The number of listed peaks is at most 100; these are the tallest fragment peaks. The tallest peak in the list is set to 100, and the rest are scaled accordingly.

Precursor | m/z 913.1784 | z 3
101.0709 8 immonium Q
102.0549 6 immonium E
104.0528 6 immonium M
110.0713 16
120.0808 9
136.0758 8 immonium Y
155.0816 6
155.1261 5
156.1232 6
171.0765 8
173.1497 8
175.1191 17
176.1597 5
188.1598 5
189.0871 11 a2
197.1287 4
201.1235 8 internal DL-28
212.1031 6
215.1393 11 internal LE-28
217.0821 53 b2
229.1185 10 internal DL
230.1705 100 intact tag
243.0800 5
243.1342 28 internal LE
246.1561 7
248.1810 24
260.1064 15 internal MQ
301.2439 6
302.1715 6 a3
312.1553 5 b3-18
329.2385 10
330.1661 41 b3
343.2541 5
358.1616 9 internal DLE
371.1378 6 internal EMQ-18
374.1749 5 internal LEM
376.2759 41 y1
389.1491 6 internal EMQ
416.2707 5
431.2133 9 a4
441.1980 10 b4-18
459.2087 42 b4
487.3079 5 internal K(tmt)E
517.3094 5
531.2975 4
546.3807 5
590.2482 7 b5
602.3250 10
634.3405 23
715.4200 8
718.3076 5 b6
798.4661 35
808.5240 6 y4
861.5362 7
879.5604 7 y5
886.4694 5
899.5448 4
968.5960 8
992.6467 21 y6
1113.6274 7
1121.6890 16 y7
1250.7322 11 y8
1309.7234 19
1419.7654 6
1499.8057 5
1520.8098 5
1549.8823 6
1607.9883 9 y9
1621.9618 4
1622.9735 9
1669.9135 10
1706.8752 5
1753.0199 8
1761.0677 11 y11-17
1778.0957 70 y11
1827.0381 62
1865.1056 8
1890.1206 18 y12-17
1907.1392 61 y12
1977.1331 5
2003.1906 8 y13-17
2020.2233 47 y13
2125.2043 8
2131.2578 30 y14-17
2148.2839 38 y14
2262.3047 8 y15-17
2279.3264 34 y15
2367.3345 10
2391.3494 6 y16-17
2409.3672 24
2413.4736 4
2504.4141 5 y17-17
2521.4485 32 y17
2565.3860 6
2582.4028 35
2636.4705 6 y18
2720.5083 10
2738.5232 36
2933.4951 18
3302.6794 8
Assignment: TDLEMQIEGLK(tmt)EELAYLRK(tmt) (secure)
Modifications: a TMT 6/10/11-plex tag on K11 and a TMT 6/10/11-plex tag on K19
Elemental formula: C116[13C]8H207N27[15N]2O37S
Calculated monoisotopic mass: 2736.5137 Da
Mass error: -0.1 ppm
Share of listed intensity explained: 61%
Bond coverage: 15 of 18
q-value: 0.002
From protein: Keratin, type I cytoskeletal 16 (KRT16, P08779)
Residues: 235-253
Protein's organism: Homo sapiens
Measured neutral mass: 2736.513 Da

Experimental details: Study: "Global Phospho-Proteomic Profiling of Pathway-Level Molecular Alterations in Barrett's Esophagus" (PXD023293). Sample source (organism): Homo sapiens. Experimental condition: material: esophageal biopsy; multiplexed: Barrett's esophagus, paired adjacent normal and non-Barrett's control biopsies. Peptides were produced with trypsin as the protease. The measurements were made on Q Exactive HF-X. Multiply charged fragments may be listed at their singly charged m/z, since the data were charge-deconvoluted.